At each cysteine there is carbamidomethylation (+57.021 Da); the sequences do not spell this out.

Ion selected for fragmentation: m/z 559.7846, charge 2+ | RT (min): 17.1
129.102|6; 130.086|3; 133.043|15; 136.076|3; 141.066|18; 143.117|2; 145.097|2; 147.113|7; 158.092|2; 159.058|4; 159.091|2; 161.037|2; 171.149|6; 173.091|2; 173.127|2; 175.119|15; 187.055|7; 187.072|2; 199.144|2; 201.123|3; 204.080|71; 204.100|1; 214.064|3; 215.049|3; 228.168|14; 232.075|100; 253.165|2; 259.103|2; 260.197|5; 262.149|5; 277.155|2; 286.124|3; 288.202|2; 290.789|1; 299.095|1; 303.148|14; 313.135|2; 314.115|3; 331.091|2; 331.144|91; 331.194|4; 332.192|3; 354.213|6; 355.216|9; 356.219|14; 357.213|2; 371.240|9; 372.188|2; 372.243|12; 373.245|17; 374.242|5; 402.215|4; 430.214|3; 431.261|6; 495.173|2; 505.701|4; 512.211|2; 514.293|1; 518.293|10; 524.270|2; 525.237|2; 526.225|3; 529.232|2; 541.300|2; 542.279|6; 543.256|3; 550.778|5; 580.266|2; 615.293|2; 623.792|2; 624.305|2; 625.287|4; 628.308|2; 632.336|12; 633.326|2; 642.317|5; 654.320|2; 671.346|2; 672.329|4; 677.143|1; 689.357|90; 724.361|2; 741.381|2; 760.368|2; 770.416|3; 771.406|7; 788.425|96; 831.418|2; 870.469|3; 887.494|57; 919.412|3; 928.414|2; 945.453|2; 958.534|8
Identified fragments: 147.113 (y1), 260.197 (y2), 374.242 (y3), 431.261 (y4), 518.293 (y5), 632.336 (y6), 689.357 (y7), 788.425 (y8), 887.494 (y9), 958.534 (y10), 232.075 (b2), 331.144 (b3), 430.214 (b4), 129.102 (y1-H2O), 130.086 (y1-NH3), 357.213 (y3-NH3), 671.346 (y7-H2O), 672.329 (y7-NH3), 770.416 (y8-H2O), 771.406 (y8-NH3), 870.469 (y9-NH3), 214.064 (b2-H2O), 313.135 (b3-H2O), 133.043 (a1), 204.080 (a2), 303.148 (a3), 402.215 (a4), 550.778 (precursor-H2O²⁺), 171.149 (VV-CO internal), 199.144 (VV internal), 259.103 (GNS internal), 372.188 (SGNL internal)
Top hit: CAVVGNSGNLK (99%)
PTMs: only the fixed ones; Calculated monoisotopic mass: 1117.5550 Da; Organism: Equus caballus; Order not shown by the fragments: none

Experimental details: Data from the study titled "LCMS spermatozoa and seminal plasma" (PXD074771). The sample was prepared from Equus caballus. Ejaculates separated into seminal plasma and sperm pellet; proteins digested and analysed by Vanquish nanoLC with Orbitrap Exploris 240 in DDA mode; Sequest HT search against horse UniProt proteome, 1% FDR. Experimental condition: material: spermatozoa (semen pellet). Proteolysis: trypsin. The method of fragmentation was HCD.